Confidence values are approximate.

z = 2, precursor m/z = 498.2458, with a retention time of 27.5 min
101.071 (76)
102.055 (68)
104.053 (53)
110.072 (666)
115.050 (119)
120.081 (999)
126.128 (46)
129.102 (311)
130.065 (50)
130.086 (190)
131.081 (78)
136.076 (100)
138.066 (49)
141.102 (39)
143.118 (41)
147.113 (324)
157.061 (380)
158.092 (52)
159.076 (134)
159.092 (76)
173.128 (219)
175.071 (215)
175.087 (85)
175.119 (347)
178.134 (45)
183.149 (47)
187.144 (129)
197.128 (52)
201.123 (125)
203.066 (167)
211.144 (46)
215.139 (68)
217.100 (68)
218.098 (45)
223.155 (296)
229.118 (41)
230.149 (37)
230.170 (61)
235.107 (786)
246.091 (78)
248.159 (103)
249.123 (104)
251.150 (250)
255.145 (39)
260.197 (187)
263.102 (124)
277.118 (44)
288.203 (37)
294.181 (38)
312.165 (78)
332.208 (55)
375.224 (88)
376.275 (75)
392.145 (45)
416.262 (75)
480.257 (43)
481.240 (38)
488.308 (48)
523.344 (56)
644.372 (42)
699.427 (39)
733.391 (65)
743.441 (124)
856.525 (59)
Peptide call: DFNMIDLK
Reliability: almost certain, 99%
PTMs: none
Monoisotopic mass: 994.4794 Da
Bond coverage: 5 of 7
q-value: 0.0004
Protein's organism: Homo sapiens
Neutral mass: 994.477 Da
Peak identities: 104.053 (imm M), 120.081 (imm F), 129.102 (y1-H2O+), 130.086 (y1-NH3+), 147.113 (y1+), 235.107 (a2+), 260.197 (y2+), 263.102 (b2+), 375.224 (y3+), 488.308 (y4+), 733.391 (y6+)

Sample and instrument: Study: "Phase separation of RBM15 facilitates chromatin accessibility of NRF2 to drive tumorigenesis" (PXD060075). Derived from Homo sapiens. Sample details: extract: immunoprecipitate, in-gel digest. Digestion enzyme: trypsin. Spectra were recorded on Q Exactive using HCD fragmentation.